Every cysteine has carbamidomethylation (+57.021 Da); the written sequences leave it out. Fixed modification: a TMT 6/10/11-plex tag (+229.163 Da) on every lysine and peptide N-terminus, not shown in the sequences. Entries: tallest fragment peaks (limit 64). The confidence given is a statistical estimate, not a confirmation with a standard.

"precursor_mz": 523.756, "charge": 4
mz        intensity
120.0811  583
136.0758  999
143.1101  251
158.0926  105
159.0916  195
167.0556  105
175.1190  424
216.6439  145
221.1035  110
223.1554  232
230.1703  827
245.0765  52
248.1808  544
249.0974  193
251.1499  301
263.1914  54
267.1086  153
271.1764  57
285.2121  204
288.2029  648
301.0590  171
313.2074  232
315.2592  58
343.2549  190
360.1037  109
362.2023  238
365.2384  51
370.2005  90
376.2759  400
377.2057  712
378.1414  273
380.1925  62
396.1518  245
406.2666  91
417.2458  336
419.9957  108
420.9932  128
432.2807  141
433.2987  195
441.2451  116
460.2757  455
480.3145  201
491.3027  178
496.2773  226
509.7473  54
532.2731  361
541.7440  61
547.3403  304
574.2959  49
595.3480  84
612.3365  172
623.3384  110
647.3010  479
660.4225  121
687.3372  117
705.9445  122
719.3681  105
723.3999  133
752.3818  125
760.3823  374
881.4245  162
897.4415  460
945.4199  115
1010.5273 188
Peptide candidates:
  M(ox)FYEEHLHLDDEIR, 99%
PTMs: oxidation on M1
Cleavages seen: 11 of 13
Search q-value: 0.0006
From protein: Acireductone dioxygenase (ADI1, Q9BV57)
Position in protein: 83-96
Taxon: Homo sapiens
Neutral mass: 2090.995 Da
Residues whose order the peaks leave open: F2-Y3
Assignments:
- F immonium, 120.0811
- Y immonium, 136.0758
- y1-NH3, 158.0926
- y1, 175.1190
- int(HL-CO), 223.1554
- intact tag, 230.1703
- int(DE), 245.0765
- int(EH-H2O), 249.0974
- int(HL), 251.1499
- int(EH), 267.1086
- y2-NH3, 271.1764
- y2, 288.2029
- int(DDE), 360.1037
- b1, 377.2057
- int(EEH-H2O), 378.1414
- int(EHL), 380.1925
- int(EEH), 396.1518
- y3, 417.2458
- b2-CH4SO, 460.2757
- a2, 496.2773
- y4, 532.2731
- b6++, 541.7440
- y9++, 574.2959
- b3-CH4SO, 623.3384
- y5, 647.3010
- b3, 687.3372
- b4-CH4SO, 752.3818
- y6, 760.3823
- b5-CH4SO, 881.4245
- y7, 897.4415
- b5, 945.4199
- y8, 1010.5273

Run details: The sample was sourced from Homo sapiens. Proteolytic enzyme: trypsin. MS instrument: Q Exactive | fragmentation: HCD.